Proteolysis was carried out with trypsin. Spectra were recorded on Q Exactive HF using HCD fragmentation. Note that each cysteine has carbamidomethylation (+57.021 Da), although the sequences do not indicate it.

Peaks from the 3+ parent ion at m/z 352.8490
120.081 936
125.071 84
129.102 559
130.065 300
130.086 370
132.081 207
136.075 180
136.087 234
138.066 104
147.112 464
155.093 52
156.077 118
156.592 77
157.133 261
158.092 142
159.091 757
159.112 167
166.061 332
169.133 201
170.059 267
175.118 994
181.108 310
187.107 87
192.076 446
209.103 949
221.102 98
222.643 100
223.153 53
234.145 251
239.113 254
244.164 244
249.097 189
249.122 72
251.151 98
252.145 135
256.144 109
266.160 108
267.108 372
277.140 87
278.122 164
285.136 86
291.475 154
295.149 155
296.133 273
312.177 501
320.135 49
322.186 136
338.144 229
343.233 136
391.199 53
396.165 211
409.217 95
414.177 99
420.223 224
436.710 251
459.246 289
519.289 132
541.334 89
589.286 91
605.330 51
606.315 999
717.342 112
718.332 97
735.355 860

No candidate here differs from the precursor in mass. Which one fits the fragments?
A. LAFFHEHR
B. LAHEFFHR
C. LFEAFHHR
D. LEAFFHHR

B

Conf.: 99%
Explained peaks: 120.081 [imm. F], 156.592 [y2^2], 157.133 [a2], 158.092 [y1-NH3], 175.118 [y1], 291.475 [y6^3], 295.149 [y2-NH3], 312.177 [y2], 320.135 [int(AHE-H2O)], 322.186 [b3], 338.144 [int(AHE)], 396.165 [int(HEF-H2O)], 414.177 [int(HEF)], 436.710 [y6^2], 459.246 [y3], 589.286 [y4-NH3], 606.315 [y4], 717.342 [y5-H2O], 718.332 [y5-NH3], 735.355 [y5]